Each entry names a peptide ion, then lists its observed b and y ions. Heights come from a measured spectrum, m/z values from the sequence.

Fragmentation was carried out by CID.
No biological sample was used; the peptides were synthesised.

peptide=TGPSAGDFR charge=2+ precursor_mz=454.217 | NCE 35
159.076 10 b2
322.187 200 y2
343.161 20 b4
375.182 999 y7++
403.693 60 y8++
414.198 90 b5
437.214 10 y3
494.236 210 y4
565.273 70 y5
586.247 90 b7
652.305 40 y6
749.358 50 y7

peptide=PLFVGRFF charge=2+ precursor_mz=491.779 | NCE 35
211.144 270 b2
313.155 20 y2
335.705 10 b6++
358.213 190 b3
386.711 10 y6++
409.240 40 b7++
443.253 20 y7++
457.281 140 b4
469.256 60 y3
526.277 370 y4
625.346 340 y5
670.404 30 b6
772.414 999 y6
817.472 20 b7
885.498 80 y7

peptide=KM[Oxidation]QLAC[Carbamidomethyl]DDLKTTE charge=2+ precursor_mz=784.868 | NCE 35
276.138 100 b2
350.156 100 y3
478.251 300 y4
517.280 100 b4
588.317 200 b5
591.335 649 y5
610.294 200 b10++
647.303 50 y11++
660.818 599 b11++
706.362 400 y6
711.342 999 b12++
720.821 350 y12++
748.348 150 b6
821.389 150 y7
863.375 400 b7
978.402 849 b8
981.419 300 y8
1052.456 350 y9
1091.486 849 b9
1165.541 150 y10
1219.581 450 b10
1293.599 150 y11
1440.635 150 y12

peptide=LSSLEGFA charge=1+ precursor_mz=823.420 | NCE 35
288.155 22 b3
294.145 11 y3
401.239 33 b4
423.187 98 y4
530.282 261 b5
536.271 65 y5
587.304 185 b6
623.304 130 y6
710.336 22 y7
734.372 999 b7

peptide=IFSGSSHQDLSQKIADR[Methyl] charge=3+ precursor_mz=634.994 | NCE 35
189.135 20 y1
261.160 50 b2
304.162 10 y2
348.192 10 b3
372.722 20 y6++
375.199 30 y3
416.238 20 y7++
472.780 210 y8++
480.215 20 b9++
488.283 60 y4
530.293 30 y9++
536.757 20 b10++
579.277 20 b6
580.273 20 b11++
594.323 30 y10++
616.378 40 y5
662.852 40 y11++
706.368 70 y12++
708.349 20 b13++
716.336 20 b7
744.436 20 y6
749.884 40 y13++
764.891 10 b14++
778.395 170 y14++
800.410 20 b15++
821.911 999 y15++
831.468 30 y7
857.923 40 b16++
895.445 140 y16++
959.422 70 b9

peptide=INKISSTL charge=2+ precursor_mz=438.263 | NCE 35
132.102 100 y1
228.134 360 b2
233.150 150 y2
320.182 210 y3
324.700 10 y6++
356.229 200 b3
372.716 220 b7++
381.721 80 y7++
407.214 160 y4
469.313 250 b4
520.298 240 y5
556.345 330 b5
643.377 100 b6
648.393 999 y6
744.425 350 b7
762.436 709 y7